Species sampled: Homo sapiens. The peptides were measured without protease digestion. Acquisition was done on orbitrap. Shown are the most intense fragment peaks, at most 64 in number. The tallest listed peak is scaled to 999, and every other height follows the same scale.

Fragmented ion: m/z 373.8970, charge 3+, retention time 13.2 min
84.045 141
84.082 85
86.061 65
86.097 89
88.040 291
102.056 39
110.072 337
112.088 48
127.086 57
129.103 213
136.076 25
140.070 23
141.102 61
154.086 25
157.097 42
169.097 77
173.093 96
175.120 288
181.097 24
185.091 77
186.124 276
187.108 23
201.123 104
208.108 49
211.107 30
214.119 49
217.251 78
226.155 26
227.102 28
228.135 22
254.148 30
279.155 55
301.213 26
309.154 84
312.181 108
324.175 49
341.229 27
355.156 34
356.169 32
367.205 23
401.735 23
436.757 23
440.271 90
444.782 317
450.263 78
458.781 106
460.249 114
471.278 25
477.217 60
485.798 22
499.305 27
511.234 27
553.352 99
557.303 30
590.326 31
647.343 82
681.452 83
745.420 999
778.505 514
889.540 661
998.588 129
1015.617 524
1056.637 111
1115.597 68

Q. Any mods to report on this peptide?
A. None.

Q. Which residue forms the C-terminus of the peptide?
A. Arginine [R].

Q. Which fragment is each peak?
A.
- 175.120: y(1) +R
- 312.181: y(2) +H
- 440.271: y(3) +K
- 553.352: y(4) +I
- 681.452: y(5) +K
- 341.229: y(5)^2+
- 778.505: y(6) +P
- 214.119: b(2) +NV
- 889.540: y(7)-NH3
- 186.124: a(2)
- 84.045: Q-NH3 immonium
- 84.082: K-NH3 immonium
- 86.097: L/I immonium
- 110.072: H immonium
- 112.088: R-NH3 immonium

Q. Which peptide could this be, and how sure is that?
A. NVQPKIKHR
Confidence: confident

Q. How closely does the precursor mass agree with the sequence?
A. The calculated value is m/z 373.8964, and the resulting error is +1.7 ppm.

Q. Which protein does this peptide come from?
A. Chemokine-like factor (CKLF, Q9UBR5), residues 3 to 11.